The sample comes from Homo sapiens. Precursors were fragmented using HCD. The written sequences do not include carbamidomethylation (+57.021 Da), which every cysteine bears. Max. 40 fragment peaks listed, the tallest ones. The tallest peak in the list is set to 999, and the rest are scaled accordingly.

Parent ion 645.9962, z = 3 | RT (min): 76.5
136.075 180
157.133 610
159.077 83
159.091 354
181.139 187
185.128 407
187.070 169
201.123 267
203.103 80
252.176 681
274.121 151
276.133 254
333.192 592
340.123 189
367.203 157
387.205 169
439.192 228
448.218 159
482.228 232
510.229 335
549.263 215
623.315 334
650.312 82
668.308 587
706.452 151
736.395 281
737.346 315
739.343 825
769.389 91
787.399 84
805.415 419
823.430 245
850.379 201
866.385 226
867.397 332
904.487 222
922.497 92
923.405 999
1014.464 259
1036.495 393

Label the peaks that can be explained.
a2+ (157.133), internal GE-CO (159.077), imm. W (159.091), b2+ (185.128), internal GE (187.070), internal SI (201.123), internal TT (203.103), internal IC (274.121), y2+ (333.192), internal ICL (387.205), y3+ (448.218), y9-NH3++ (510.229), y4+ (549.263), y11-NH3++ (623.315), y5+ (650.312), y6+ (737.346), b7-H2O+ (769.389), b7+ (787.399), y7+ (866.385), y8+ (923.405), y9+ (1036.495)

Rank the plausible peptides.
#1 ALESICLLLGESTTDWK | confident

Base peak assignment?
The ion y8+ accounts for m/z 923.405: the last 8 residues (GESTTDWK), charge 1+.